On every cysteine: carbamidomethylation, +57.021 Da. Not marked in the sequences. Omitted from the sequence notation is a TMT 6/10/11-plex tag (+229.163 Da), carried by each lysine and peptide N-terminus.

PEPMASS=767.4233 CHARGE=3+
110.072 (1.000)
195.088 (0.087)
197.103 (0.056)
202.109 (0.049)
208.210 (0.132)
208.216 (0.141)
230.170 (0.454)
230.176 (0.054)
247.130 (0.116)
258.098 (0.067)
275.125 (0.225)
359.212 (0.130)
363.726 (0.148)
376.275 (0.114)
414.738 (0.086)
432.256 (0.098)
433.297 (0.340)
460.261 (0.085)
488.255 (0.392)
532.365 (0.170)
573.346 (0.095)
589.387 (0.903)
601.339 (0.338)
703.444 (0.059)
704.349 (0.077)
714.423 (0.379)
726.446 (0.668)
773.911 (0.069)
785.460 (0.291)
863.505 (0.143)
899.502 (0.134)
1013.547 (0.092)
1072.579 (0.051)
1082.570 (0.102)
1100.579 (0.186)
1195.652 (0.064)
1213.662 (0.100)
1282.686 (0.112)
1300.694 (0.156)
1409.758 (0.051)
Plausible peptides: {"EEILANGGSLSHHHGVGK": 0.99}
Modifications: only the fixed ones | Elemental formula: C94[13C]8H164N28[15N]2O30 | Mass error: +1.8 ppm | Cleavages seen: 16 of 17 | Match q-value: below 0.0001 | Protein: Alkyldihydroxyacetonephosphate synthase, peroxisomal (AGPS, O00116)
Labelled peaks: 110.072 (imm. H); 195.088 (int(HG)); 230.170 (intact tag); 247.130 (int(HH-CO)); 275.125 (int(HH)); 359.212 (b1); 363.726 (y5^2); 376.275 (y1); 432.256 (y6^2); 433.297 (y2); 460.261 (a2); 488.255 (b2); 532.365 (y3); 573.346 (a3); 589.387 (y4); 601.339 (b3); 714.423 (b4); 726.446 (y5); 785.460 (b5); 863.505 (y6); 899.502 (b6); 1013.547 (b8); 1072.579 (a9); 1082.570 (b9-H2O); 1100.579 (b9); 1195.652 (b10-H2O); 1213.662 (b10); 1282.686 (b11-H2O); 1300.694 (b11)

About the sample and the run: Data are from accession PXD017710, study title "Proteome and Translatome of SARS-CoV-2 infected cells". Sample from Homo sapiens. Conditions of this sample: run type: fraction series; material: cells; fraction: 7. The peptides come from proteins digested with trypsin. Acquisition: HCD on Q Exactive HF.